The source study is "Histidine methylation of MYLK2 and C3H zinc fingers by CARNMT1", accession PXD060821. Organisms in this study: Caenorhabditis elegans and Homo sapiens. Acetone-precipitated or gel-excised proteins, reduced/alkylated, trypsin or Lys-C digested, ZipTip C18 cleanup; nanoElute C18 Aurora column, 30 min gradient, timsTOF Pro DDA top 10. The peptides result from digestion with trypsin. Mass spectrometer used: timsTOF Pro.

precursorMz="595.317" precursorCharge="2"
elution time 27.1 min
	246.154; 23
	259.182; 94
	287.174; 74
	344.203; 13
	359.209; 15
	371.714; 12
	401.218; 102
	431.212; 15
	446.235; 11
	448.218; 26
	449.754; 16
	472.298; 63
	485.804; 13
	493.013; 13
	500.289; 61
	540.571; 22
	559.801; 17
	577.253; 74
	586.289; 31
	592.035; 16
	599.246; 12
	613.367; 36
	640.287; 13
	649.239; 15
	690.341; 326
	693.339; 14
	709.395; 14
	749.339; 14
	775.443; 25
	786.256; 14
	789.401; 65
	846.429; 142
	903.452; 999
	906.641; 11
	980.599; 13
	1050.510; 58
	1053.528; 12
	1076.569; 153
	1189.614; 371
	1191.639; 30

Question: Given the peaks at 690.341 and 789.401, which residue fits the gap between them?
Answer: The interval measures 99.060 and matches valine (V), residue mass 99.068.

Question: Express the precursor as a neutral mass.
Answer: Using (m/z − 1.00728) × 2, the mass is 1188.619 Da.

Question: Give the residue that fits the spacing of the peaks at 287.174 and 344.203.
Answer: The match is glycine (G): gap 57.029, residue mass 57.021.

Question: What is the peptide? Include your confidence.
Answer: {"[+26.0157]-IFGGVLESDAR": 0.85}

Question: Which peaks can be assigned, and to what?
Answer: y2 (246.15), a2 (259.18), b2 (287.17), b3 (344.20), b4 (401.22), y4 (448.22), b5 (500.29), y5 (577.25), b6 (613.37), y6 (690.34), y7 (789.40), y8 (846.43), y9 (903.45), y10 (1050.51), prec (1189.61)

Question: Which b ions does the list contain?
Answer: b2, b3, b4, b5 and b6.

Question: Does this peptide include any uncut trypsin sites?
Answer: Missed sites: 0.